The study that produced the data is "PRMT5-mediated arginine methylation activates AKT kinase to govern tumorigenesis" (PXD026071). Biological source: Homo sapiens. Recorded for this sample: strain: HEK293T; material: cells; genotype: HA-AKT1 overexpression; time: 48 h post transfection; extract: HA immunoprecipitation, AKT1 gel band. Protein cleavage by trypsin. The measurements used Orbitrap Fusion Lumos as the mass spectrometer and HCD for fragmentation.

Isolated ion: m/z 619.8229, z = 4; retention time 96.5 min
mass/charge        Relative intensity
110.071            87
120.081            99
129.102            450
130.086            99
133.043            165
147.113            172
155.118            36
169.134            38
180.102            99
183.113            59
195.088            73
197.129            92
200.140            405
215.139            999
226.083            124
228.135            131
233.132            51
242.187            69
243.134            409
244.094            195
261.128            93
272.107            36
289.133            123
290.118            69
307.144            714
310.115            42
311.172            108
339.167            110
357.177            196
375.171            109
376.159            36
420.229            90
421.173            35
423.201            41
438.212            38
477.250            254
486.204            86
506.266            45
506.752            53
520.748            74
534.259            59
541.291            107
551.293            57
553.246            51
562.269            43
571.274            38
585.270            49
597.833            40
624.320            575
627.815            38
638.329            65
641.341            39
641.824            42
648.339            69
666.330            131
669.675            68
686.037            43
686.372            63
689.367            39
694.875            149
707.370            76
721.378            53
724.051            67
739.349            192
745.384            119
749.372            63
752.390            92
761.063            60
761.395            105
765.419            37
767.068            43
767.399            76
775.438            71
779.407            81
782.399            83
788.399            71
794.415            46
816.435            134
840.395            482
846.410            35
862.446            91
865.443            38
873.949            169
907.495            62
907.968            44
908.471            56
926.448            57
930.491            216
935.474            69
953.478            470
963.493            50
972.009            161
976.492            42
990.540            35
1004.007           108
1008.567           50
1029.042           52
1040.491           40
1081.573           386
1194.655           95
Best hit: LENLM[Oxidation]LDKDGHIKITDFGLC[Carbamidomethyl]K 99%
PTMs: oxidation on M5 and carbamidomethylation on C20 | Molecular formula: C108H178N28O34S2 | Explained intensity: 76% | Neutral mass: 2475.262 Da | Order taken from the database: G10-H11
Assigned peaks:
  147.113 y(1)
  307.144 y(2)
  420.229 y(3)
  477.250 y(4)
  624.320 y(5)
  739.349 y(6)
  840.395 y(7)
  953.478 y(8)
  1081.573 y(9)
  541.291 y(9)++
  1194.655 y(10)
  597.833 y(10)++
  694.875 y(12)++
  752.390 y(13)++
  816.435 y(14)++
  873.949 y(15)++
  930.491 y(16)++
  1004.007 y(17)++
  669.675 y(17)+++
  707.370 y(18)+++
  745.384 y(19)+++
  788.399 y(20)+++
  243.134 b(2)
  357.177 b(3)
  724.051 b(19)+++
  129.102 y(1)-H2O
  130.086 y(1)-NH3
  289.133 y(2)-H2O
  290.118 y(2)-NH3
  935.474 y(8)-H2O
  865.443 y(15)-NH3++
  972.009 y(17)-CH4SO++
  339.167 b(3)-H2O
  215.139 a(2)
  195.088 internal-GH
  200.140 internal-NL-CO
  226.083 internal-EN-H2O
  228.135 internal-NL
  233.132 internal-LM[Oxidation]-CO
  242.187 internal-IK
  244.094 internal-EN
  261.128 internal-LM[Oxidation]
  310.115 internal-DGH
  375.171 internal-NLM[Oxidation]
  421.173 internal-TDFG
  423.201 internal-DGHI
  438.212 internal-KDGH
  110.071 imm(H)
  120.081 imm(F)
  133.043 imm(C(cam))